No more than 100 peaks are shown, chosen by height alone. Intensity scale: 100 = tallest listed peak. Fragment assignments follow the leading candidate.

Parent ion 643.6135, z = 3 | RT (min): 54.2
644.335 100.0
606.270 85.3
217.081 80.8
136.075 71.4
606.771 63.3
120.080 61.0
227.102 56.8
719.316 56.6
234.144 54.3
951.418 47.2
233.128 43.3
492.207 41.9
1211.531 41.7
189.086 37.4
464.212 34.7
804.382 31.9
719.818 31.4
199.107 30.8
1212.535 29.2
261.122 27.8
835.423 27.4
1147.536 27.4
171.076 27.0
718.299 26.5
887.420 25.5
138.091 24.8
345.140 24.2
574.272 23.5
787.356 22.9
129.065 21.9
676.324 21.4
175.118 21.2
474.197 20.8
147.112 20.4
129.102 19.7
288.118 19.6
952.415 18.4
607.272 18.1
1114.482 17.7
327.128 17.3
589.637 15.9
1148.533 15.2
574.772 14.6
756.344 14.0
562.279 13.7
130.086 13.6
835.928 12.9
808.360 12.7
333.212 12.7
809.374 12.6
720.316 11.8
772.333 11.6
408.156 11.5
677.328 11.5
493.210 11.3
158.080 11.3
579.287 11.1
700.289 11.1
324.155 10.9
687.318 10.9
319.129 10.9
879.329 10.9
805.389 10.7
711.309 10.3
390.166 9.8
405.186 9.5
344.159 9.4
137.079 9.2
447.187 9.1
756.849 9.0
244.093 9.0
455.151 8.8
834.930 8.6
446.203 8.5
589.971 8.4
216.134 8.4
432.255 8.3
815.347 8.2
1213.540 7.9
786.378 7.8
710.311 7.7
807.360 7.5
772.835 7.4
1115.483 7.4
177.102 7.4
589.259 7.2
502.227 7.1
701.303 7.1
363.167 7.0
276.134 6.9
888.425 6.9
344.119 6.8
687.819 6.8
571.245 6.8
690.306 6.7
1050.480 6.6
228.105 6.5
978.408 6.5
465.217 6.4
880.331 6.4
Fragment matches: 147.112 [y1], 234.144 [y2], 333.212 [y3], 562.279 [y5], 676.324 [y6], 804.382 [y7], 951.418 [y8], 1114.482 [y9], 1211.531 [y10], 606.270 [y10 2+], 719.316 [y12 2+], 217.081 [b2], 288.118 [b3], 345.140 [b4], 492.207 [b5], 589.259 [b6], 718.299 [b7], 815.347 [b8], 978.408 [b9], 129.102 [y1-H2O], 130.086 [y1-NH3], 216.134 [y2-H2O], 786.378 [y7-H2O], 787.356 [y7-NH3], 887.420 [y8-CH4SO], 1050.480 [y9-CH4SO], 1147.536 [y10-CH4SO], 574.272 [y10-CH4SO 2+], 687.318 [y12-CH4SO 2+], 710.311 [y12-H2O 2+], 327.128 [b4-H2O], 474.197 [b5-H2O], 571.245 [b6-H2O], 700.289 [b7-H2O], 189.086 [a2], 464.212 [a5], 690.306 [a7], 129.065 [int. AG], 199.107 [int. PE-CO], 227.102 [int. PE], 233.128 [int. PY-CO], 244.093 [int. DAG], 261.122 [int. PY], 276.134 [int. AGF], 324.155 [int. PEP], 344.119 [int. NND], 390.166 [int. EPY], 408.156 [int. PYM[Oxidation]], 120.080 [imm. F], 136.075 [imm. Y], 137.079 [imm. Y M+1], 228.105 [int. PE M+1], 465.217 [a5 M+1], 493.210 [b5 M+1], 574.772 [y10-CH4SO 2+ M+1], 606.771 [y10 2+ M+1], 607.272 [y10 2+ M+2], 677.328 [y6 M+1], 687.819 [y12-CH4SO 2+ M+1], 719.818 [y12 2+ M+1], 720.316 [y12 2+ M+2], 805.389 [y7 M+1], 888.425 [y8-CH4SO M+1], 952.415 [y8 M+1], 1115.483 [y9 M+1], 1148.533 [y10-CH4SO M+1], 1212.535 [y10 M+1], 1213.540 [y10 M+2]
Assignment: TDAGFPEPYM[Oxidation]QNNDVSK
Assignment confidence: firm
Not ruled out: n/a
Chemical formula: C82H121N21O31S | Monoisotopic mass: 1927.8258 Da | Error: -3.7 ppm | Explained intensity: 77% | Protein match: Uncharacterized protein (NVIE_1457, A0A060HQ44) | Position in protein: 181-197

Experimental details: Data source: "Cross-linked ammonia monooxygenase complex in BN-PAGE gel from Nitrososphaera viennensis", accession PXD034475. Sample organism: Nitrososphaera viennensis EN76. Recorded for this sample: strain: EN76; material: membrane protein complex (ammonia monooxygenase band); treatment: DSSO cross-linking; medium: freshwater medium with ammonium chloride and pyruvate, continuous culture; extract: DDM membrane extract, BN-PAGE band 7. Peptides were generated by digestion with trypsin. Recorded with HCD fragmentation (instrument: Q Exactive HF).